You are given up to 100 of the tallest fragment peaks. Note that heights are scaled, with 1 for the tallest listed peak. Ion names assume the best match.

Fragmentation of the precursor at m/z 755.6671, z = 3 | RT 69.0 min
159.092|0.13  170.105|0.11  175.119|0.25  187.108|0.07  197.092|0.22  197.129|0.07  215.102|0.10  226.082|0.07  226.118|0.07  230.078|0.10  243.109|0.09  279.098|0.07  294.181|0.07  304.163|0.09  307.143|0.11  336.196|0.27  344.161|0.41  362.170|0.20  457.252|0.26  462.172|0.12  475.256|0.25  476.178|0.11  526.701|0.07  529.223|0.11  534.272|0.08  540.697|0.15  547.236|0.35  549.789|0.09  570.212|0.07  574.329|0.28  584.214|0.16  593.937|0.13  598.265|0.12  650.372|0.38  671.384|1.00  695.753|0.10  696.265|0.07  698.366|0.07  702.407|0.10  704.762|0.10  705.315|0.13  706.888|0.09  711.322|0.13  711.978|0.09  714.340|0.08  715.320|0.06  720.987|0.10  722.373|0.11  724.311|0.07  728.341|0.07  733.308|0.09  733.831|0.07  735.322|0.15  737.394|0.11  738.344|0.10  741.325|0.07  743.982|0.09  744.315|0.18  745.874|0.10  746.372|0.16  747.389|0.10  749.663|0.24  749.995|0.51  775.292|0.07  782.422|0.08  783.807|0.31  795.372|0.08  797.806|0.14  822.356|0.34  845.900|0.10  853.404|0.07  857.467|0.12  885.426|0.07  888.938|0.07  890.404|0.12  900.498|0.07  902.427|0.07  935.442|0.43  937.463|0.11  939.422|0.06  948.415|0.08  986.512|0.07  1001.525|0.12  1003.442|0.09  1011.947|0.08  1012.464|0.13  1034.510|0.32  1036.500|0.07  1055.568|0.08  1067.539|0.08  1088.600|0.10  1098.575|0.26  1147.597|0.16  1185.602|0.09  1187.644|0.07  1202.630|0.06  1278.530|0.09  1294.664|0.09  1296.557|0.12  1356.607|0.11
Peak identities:
- y7, 671.38
- precursor-NH3³⁺, 750.00
- y6, 574.33
- y7²⁺, 336.20
- y11, 1098.58
- y1, 175.12
- precursor-H2O³⁺, 749.66
- imm(W), 159.09
- y8, 857.47
- y10, 1001.53
- y17²⁺, 890.40
- b2, 243.11
- y12, 1185.60
- y19-NH3²⁺, 1003.44
- y11²⁺, 549.79
- y19²⁺, 1011.95
- b2-NH3, 226.08
- int(PGA), 226.12
- y14²⁺, 741.33
Proposed sequence: NQQDGQLEESPGSWPGAGTIR, carrying a calcium ion in place of two protons (+37.947 Da) at an undetermined site
How sure: probable
Lower-ranked matches: n/a
Protein: Mannose-1-phosphate guanylyltransferase regulatory subunit alpha (Gmppa, Q922H4)
Location: 201-221
Species: Mus musculus
Neutral mass: 2263.979 Da

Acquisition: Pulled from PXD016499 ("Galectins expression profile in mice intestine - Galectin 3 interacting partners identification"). Organism of origin: Mus musculus. Recorded for this sample: strain: C57BL/6; material: jejunum enterocytes. The proteins were cleaved with trypsin. The technique used to fragment the peptides was HCD.